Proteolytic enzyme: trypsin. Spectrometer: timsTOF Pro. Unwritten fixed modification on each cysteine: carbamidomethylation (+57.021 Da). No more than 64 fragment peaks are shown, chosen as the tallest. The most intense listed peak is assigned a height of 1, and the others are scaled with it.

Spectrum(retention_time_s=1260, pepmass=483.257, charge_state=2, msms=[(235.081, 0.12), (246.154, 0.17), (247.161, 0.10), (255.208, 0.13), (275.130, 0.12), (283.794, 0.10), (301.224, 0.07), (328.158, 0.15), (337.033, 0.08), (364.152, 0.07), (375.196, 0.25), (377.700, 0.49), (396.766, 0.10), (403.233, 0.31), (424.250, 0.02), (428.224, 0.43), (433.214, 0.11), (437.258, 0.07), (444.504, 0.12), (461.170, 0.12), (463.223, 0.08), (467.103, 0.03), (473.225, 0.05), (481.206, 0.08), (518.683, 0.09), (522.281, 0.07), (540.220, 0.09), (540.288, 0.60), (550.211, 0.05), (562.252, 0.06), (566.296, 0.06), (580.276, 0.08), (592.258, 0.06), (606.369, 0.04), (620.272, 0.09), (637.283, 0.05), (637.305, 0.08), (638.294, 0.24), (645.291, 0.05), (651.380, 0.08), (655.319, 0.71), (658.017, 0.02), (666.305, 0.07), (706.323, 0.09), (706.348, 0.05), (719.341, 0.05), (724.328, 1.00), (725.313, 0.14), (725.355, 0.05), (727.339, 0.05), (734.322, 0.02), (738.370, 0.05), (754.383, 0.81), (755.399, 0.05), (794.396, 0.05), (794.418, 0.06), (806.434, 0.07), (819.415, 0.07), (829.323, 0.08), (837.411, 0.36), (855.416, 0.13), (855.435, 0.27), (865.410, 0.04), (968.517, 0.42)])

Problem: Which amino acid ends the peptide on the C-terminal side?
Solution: R, arginine.

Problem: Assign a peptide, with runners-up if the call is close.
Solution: {"KLSFDEAR": "99%"}

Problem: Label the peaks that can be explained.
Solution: y2 (246.15) | y3 (375.20) | y5 (637.31) | y6 (724.33) | y7 (837.41) | y5-17 (620.27) | y6-18 (706.32) | y7-18 (819.42) | a3 (301.22) | internal LSFD (463.22)

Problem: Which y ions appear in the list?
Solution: y2, y3, y5, y6 and y7.